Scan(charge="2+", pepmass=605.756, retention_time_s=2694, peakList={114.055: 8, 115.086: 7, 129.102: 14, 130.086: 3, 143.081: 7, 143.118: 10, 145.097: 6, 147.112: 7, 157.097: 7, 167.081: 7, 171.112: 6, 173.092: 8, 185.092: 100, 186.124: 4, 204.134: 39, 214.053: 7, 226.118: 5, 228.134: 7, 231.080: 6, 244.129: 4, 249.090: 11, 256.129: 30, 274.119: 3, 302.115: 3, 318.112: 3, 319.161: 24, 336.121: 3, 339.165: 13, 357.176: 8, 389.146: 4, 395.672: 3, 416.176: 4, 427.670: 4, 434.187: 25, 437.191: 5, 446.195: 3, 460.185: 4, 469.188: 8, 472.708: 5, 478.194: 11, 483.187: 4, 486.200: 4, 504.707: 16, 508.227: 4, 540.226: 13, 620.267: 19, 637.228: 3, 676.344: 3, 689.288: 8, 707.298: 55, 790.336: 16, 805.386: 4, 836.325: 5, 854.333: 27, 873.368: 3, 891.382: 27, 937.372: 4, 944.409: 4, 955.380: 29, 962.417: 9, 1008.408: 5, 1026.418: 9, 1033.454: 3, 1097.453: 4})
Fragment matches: 147.11 y1, 204.13 y2, 319.16 y3, 434.19 y4, 620.27 y5, 707.30 y6, 854.33 y7, 427.67 y7(2+), 955.38 y8, 478.19 y8(2+), 1026.42 y9, 1097.45 y10, 114.06 b1, 185.09 b2, 256.13 b3, 357.18 b4, 129.10 y1-18, 130.09 y1-17, 186.12 y2-18, 416.18 y4-18, 689.29 y6-18, 790.34 y7-64, 836.33 y7-18, 395.67 y7-64(2+), 891.38 y8-64, 937.37 y8-18, 446.20 y8-64(2+), 469.19 y8-18(2+), 962.42 y9-64, 1008.41 y9-18, 504.71 y9-18(2+), 1033.45 y10-64, 540.23 y10-18(2+), 167.08 b2-18, 339.17 b4-18, 486.20 b5-18, 157.10 a2, 228.13 a3, 115.09 int. AA-28, 143.08 int. AA, 145.10 int. AT-28, 173.09 int. AT, 226.12 int. AAT-18, 231.08 int. TM(ox)-18, 244.13 int. AAT, 249.09 int. TM(ox), 274.12 int. SW, 302.12 int. WD, 318.11 int. TM(ox)S-18, 336.12 int. TM(ox)S, 389.15 int. SWD
Top hit: (ac)-AAATM(ox)SWDDGK
P(correct): 99%
Share of listed intensity explained: 91%
Backbone bonds with an ion: 10 of 10

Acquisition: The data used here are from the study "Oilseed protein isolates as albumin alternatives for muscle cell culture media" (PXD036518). Conditions of this sample: organism: Brassica napus; material: rapeseed protein isolate; extract: alkaline extraction, acid precipitation, soluble at pH 7.2, ultrafiltration 3 kDa. The proteins had been digested by trypsin. The measurements used Orbitrap Exploris 480 as the mass spectrometer and HCD for fragmentation.